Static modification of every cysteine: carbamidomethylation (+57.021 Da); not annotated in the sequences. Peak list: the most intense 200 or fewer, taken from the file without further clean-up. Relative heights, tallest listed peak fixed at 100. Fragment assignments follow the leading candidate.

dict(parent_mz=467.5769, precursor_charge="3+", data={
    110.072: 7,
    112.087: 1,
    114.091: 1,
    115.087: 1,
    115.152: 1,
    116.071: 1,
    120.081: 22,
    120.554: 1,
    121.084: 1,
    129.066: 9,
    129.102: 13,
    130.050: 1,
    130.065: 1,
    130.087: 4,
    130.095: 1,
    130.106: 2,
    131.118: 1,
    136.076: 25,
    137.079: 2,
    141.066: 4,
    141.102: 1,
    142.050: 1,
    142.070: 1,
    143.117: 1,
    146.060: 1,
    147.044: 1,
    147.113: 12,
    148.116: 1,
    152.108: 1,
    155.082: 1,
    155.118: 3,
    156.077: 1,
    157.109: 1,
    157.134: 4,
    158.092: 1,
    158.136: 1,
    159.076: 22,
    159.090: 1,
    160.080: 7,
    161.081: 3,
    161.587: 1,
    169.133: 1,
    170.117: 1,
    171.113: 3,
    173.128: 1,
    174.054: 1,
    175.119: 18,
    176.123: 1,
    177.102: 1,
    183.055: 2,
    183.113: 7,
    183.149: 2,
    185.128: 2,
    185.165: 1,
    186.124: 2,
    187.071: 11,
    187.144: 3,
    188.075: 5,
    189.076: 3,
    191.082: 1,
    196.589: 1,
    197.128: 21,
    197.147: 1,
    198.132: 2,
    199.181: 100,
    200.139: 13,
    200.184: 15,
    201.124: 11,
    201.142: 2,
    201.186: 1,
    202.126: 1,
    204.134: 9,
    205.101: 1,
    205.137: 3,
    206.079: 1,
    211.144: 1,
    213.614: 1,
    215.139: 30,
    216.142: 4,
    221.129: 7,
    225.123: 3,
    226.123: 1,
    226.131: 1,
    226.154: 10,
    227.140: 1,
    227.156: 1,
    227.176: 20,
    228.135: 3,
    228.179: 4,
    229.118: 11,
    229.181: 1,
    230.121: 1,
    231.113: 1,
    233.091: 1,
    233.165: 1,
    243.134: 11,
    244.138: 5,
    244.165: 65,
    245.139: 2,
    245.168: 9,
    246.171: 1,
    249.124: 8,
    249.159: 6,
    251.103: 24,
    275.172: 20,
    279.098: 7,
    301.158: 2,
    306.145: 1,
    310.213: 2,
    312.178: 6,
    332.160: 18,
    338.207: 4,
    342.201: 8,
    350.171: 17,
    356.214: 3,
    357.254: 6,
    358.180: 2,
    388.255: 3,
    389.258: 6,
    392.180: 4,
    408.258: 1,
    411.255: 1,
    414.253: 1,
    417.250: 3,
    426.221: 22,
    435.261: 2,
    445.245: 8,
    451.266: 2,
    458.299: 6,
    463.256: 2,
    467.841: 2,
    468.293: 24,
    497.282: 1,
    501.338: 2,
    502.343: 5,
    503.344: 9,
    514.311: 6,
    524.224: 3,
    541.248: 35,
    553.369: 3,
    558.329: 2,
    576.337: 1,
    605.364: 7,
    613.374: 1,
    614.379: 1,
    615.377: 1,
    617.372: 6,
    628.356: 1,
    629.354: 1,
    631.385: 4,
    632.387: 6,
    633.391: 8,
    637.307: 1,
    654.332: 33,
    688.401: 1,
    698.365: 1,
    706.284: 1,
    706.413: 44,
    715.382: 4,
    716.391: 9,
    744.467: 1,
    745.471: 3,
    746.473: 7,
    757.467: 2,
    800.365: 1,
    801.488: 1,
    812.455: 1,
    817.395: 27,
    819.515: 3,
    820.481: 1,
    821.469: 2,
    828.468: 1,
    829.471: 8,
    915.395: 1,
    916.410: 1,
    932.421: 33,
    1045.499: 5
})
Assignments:
* 175.119 = y1+
* 312.178 = y2+
* 426.221 = y3+
* 213.614 = y3++
* 541.248 = y4+
* 654.332 = y5+
* 817.395 = y6+
* 932.421 = y7+
* 1045.499 = y8+
* 243.134 = b2+
* 356.214 = b3+
* 157.109 = y1-H2O+
* 158.092 = y1-NH3+
* 205.101 = y3-NH3++
* 524.224 = y4-NH3+
* 637.307 = y5-NH3+
* 800.365 = y6-NH3+
* 915.395 = y7-NH3+
* 225.123 = b2-H2O+
* 338.207 = b3-H2O+
* 215.139 = a2+
* 342.201 = LLD internal
* 392.180 = LDY internal
* 110.072 = imm(H)
* 112.087 = imm(R-NH3)
* 136.076 = imm(Y)
* 137.079 = imm(Y) isotope
* 176.123 = y1+ isotope
* 216.142 = a2+ isotope
Peptide: EILLDYIDNHR - very high
Mods: none | Error: -0.5 ppm | Organism: Spodoptera frugiperda | Observed mass: 1399.709 Da | Residues the ladder does not order: E1-I2

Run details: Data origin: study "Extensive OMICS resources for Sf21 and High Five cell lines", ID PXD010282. Species in the dataset: Spodoptera frugiperda and Trichoplusia ni. Experimental condition: strain: Sf21; material: cells; extract: tryptic peptides, high pH reversed-phase prefractionated; method: MaxQuant Andromeda peak list, HCD FTMS. Digestion was done with trypsin. Where isotope peaks gave a fragment's charge, it was converted to its singly charged m/z.